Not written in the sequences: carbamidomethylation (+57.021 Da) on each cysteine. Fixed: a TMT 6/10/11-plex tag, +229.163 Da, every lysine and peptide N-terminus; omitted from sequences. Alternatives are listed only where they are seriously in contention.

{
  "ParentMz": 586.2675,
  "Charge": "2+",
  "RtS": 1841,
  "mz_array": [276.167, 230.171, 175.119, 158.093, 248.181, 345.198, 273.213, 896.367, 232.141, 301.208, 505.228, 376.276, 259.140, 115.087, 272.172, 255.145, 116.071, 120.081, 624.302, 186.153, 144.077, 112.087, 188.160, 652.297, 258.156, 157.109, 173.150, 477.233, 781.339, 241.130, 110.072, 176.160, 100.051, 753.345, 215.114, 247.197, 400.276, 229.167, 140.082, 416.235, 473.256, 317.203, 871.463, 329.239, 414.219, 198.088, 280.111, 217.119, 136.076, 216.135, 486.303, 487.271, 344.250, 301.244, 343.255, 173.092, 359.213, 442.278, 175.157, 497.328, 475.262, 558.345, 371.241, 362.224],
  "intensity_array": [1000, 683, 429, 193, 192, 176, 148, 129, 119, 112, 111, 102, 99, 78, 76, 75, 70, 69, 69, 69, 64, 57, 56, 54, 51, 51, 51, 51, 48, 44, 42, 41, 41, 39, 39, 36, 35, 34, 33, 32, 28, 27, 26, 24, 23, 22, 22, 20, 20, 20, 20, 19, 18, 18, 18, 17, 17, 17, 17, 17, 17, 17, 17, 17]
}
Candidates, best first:
1. DCFEDTR [near certain, 98%]
Error: +2.2 ppm
Bonds covered: 6 of 6
Precursor neutral mass: 1170.520 Da
Assigned peaks:
y1 +R	175.119
y2 +T	276.167
b1 +D	345.198
b2 +C	505.228
b3 +F	652.297
b4 +E	781.339
b5 +D	896.367
y1-H2O	157.109
y1-NH3	158.093
y2-H2O	258.156
y2-NH3	259.140
a1	317.203
a2	477.233
a3	624.302
a4	753.345
R-NH3 immonium	112.087
F immonium	120.081
intact tag	230.171

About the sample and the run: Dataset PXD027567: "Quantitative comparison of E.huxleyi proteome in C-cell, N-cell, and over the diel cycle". Derived from Emiliania huxleyi. Enzymatic digestion was performed using trypsin. MS2 spectra: HCD, acquired on Q Exactive HF.